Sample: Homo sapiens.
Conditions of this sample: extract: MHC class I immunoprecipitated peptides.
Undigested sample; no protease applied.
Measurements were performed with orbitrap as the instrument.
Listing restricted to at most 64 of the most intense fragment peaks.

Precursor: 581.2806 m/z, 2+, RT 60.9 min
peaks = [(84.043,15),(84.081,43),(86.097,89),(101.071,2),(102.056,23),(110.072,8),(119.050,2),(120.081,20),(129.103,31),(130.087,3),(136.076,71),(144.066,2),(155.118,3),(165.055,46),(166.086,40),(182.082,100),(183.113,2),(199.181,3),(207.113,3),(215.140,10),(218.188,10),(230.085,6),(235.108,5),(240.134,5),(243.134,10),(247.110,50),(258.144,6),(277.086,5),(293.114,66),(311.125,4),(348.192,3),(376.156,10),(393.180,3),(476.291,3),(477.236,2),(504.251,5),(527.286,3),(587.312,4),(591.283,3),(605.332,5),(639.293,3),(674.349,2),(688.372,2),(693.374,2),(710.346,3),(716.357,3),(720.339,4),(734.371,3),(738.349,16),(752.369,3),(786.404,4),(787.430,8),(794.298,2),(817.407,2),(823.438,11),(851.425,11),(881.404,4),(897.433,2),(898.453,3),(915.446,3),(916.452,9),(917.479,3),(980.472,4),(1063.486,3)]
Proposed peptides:
- VM(+15.99)EKSFLEY (confident, 99%)
Mods: oxidation on M2; Monoisotopic mass: 1160.5424 Da; Organism: Homo sapiens; Stretches of unproven order: V1-M2
Marked peaks:
ion	m/z
K-NH3 immonium	84.081
L/I immonium	86.097
E immonium	102.056
F immonium	120.081
Y immonium	136.076
y1	182.082
b2-CH4SO	183.113
internal-SF-CO	207.113
internal-LE-CO	215.140
internal-SF	235.108
internal-EK-H2O	240.134
internal-LE	243.134
b2	247.110
internal-EK	258.144
internal-M(+15.99)E	277.086
y2-H2O	293.114
y2	311.125
internal-SFL	348.192
b3	376.156
internal-KSFL	476.291
internal-SFLE	477.236
b4	504.251
b5-CH4SO	527.286
b5	591.283
b6-CH4SO	674.349
b6-H2O	720.339
b6	738.349
y6	786.404
a7	823.438
b7	851.425
y7-H2O	897.433
y7	915.446
b8	980.472